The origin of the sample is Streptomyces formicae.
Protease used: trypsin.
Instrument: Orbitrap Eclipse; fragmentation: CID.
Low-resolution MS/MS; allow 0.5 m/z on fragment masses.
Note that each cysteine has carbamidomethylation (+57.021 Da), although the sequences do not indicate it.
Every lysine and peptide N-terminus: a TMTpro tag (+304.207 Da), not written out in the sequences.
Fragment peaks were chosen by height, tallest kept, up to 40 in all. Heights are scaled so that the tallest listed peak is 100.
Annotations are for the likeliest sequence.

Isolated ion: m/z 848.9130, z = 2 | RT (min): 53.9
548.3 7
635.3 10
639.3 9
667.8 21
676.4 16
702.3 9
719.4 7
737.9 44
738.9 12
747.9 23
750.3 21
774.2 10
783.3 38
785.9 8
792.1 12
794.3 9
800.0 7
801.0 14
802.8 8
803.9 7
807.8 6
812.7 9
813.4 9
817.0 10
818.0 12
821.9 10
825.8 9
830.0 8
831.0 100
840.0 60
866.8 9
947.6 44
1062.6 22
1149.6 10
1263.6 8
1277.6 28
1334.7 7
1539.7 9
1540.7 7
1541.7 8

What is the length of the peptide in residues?
Number of residues: 13.

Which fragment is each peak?
548.3	y5
635.3	y6
750.3	y7
719.4	b4
947.6	b6
1062.6	b7
1149.6	b8
1277.6	b9
1334.7	b10
702.3	b4-NH3
840.0	p-H2O^2

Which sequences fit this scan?
TANQEVDSQGCAL
Assignment confidence: 0.99